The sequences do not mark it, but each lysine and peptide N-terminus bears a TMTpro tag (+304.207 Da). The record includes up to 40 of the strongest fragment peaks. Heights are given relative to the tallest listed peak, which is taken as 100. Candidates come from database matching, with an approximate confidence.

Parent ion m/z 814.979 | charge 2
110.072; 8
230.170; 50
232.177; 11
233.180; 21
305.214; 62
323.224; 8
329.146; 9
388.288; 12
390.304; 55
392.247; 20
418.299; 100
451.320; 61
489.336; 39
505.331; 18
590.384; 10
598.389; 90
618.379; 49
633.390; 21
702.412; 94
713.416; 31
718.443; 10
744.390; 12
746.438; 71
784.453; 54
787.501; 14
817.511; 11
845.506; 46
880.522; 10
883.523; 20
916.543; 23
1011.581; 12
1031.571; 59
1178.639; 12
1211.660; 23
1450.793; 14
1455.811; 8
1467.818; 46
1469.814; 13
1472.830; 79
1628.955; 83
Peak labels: 451.32 (y1) | 598.39 (y2) | 713.42 (y3) | 784.45 (y4) | 883.52 (y5) | 1011.58 (y6) | 1211.66 (y8) | 418.30 (b1) | 489.34 (b2) | 618.38 (b3) | 746.44 (b4) | 845.51 (b5) | 916.54 (b6) | 1031.57 (b7) | 1178.64 (b8) | 390.30 (a1) | 590.38 (a3) | 718.44 (a4) | 817.51 (a5) | 1628.96 (precursor) | 329.15 (internal AEQ) | 305.21 (intact tag)
Matches:
1. IAEQVADFK (firm, 99%)
Share of listed intensity explained: 67%
Backbone bonds with an ion: 8 of 8
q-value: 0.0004
From protein: Catenin alpha-3 (CTNNA3, Q9UI47)
Species: Homo sapiens
Observed mass: 1627.943 Da

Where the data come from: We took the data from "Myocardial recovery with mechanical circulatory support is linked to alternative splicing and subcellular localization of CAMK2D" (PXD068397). Taxon: Homo sapiens. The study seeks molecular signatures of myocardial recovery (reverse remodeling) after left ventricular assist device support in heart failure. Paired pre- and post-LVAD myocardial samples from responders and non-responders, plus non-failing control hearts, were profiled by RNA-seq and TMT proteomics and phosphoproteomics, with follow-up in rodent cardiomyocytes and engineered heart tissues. Digested with trypsin. The mass spectrometer was Q Exactive HF-X. Fragment peaks have been charge-reduced to 1+ wherever their charge could be determined.